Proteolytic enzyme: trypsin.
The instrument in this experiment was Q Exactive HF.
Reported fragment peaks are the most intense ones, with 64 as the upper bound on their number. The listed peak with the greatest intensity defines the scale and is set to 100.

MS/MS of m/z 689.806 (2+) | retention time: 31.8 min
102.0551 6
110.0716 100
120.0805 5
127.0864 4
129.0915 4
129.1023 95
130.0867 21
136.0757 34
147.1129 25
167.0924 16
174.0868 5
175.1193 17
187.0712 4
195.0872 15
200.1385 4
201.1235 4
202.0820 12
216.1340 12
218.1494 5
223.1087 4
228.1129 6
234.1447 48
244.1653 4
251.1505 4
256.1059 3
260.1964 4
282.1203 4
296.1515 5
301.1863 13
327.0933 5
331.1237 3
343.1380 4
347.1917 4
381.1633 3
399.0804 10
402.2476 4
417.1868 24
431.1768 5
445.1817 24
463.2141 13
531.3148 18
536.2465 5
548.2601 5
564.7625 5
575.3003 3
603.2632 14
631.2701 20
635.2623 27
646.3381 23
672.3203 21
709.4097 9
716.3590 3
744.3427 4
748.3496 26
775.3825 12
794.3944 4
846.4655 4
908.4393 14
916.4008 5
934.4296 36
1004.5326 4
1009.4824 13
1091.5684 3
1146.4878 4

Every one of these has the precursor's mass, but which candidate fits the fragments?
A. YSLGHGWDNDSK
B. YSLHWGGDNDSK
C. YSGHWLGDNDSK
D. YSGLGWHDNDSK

Choice C, YSGHWLGDNDSK. Per candidate, the matched b and y ions number 5 for A, 7 for B, 12 for C and 6 for D.

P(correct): 99%
Matched peaks: 110.07 = immonium H, 129.10 = y1-H2O, 130.09 = y1-NH3, 136.08 = immonium Y, 147.11 = y1, 167.09 = int GH-CO, 195.09 = int GH, 216.13 = y2-H2O, 223.11 = a2, 234.14 = y2, 282.12 = int SGH, 417.19 = a4, 445.18 = b4, 463.21 = y4, 536.25 = y9++, 564.76 = y10++, 603.26 = a5, 631.27 = b5, 635.26 = y6, 744.34 = b6, 748.35 = y7, 916.40 = b8, 934.43 = y8